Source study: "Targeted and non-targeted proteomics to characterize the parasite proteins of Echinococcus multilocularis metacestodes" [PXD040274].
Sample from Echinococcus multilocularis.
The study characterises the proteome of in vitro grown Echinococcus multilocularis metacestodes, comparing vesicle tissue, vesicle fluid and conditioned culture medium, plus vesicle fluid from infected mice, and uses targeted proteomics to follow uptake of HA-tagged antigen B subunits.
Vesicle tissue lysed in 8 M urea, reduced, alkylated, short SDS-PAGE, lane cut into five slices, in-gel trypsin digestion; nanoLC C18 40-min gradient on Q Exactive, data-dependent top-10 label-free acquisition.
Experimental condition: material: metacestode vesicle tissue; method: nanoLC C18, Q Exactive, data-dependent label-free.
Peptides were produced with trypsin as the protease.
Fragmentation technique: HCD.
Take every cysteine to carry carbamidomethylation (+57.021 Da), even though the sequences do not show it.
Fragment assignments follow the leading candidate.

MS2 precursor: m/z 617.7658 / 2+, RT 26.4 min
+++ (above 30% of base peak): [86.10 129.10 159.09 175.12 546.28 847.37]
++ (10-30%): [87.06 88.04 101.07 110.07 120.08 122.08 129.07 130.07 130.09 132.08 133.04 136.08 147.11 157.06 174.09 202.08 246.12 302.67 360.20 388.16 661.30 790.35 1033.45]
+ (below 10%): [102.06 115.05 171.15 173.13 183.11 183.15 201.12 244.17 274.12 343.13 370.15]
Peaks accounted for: 87.06 -> a1, 88.04 -> imm(D), 101.07 -> imm(Q), 102.06 -> imm(E), 159.09 -> imm(W), 174.09 -> a2, 175.12 -> y1, 202.08 -> b2, 246.12 -> internal-SW-28, 274.12 -> internal-SW, 360.20 -> y3, 370.15 -> b3-18, 388.16 -> b3, 546.28 -> y4, 661.30 -> y5, 790.35 -> y6, 847.37 -> y7, 1033.45 -> y8
Best match: NSWGEDWGQR
Assignment confidence: 99%
Formula: C53H71N17O18
Calculated mass: 1233.5163 Da
Bonds covered: 7 of 9
Precursor neutral mass: 1233.517 Da
Order taken from the database: N1-S2, G8-Q9